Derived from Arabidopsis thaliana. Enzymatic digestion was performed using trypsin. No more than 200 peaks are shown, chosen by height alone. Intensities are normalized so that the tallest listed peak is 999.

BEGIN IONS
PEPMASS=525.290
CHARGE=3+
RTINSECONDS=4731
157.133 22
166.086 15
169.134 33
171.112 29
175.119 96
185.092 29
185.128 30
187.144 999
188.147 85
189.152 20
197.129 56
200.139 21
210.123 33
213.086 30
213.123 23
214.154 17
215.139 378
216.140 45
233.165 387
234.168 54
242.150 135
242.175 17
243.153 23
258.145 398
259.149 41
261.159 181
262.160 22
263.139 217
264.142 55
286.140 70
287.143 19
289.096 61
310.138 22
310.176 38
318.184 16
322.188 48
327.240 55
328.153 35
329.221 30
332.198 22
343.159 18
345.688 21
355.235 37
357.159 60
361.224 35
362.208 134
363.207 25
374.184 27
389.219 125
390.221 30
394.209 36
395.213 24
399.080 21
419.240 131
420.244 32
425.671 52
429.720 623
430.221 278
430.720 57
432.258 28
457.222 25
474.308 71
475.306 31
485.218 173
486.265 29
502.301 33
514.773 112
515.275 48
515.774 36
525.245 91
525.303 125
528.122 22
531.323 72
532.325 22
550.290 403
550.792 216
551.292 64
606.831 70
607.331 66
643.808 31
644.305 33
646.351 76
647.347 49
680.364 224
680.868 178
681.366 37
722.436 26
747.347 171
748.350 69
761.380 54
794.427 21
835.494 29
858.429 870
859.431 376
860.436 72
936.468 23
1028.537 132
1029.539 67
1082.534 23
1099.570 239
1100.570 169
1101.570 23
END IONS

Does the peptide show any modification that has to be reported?
No, there is none to report.

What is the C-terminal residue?
R, that is, arginine.

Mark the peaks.
y1 175.119 | y3 432.258 | y4 531.323 | y5 646.351 | y6 761.380 | y7 858.429 | y7²⁺ 429.720 | y8²⁺ 486.265 | y9 1028.537 | y9²⁺ 514.773 | y10 1099.570 | y10²⁺ 550.290 | y11²⁺ 606.831 | y12²⁺ 680.364 | b2 215.139 | b3 362.208 | b2-H2O 197.129 | a2 187.144 | IA-CO internal 157.133 | GL internal 171.112 | PD-CO internal 185.092 | IA internal 185.128 | PD internal 213.086 | IF-CO internal 233.165 | IAG internal 242.150 | KE internal 258.145 | IF internal 261.159 | FIA internal 332.198 | IAGL internal 355.235 | FIAG internal 389.219 | a2 M+1 188.147 | a2 M+2 189.152 | b2 M+1 216.140 | IF-CO internal M+1 234.168 | IAG internal M+1 243.153 | KE internal M+1 259.149 | IF internal M+1 262.160 | FIAG internal M+1 390.221 | y7²⁺ M+1 430.221 | y7²⁺ M+2 430.720 | y9²⁺ M+1 515.275 | y9²⁺ M+2 515.774 | y4 M+1 532.325 | y10²⁺ M+1 550.792 | y10²⁺ M+2 551.292 | y11²⁺ M+1 607.331 | y12²⁺ M+1 680.868 | y12²⁺ M+2 681.366 | y7 M+1 859.431 | y7 M+2 860.436 | y9 M+1 1029.539 | y10 M+1 1100.570 | y10 M+2 1101.570

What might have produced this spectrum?
TIFIAGLPDDVKER
P(correct): 99%

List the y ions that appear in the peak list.
y1, y3, y4, y5, y6, y7, y8, y9, y10, y11 and y12.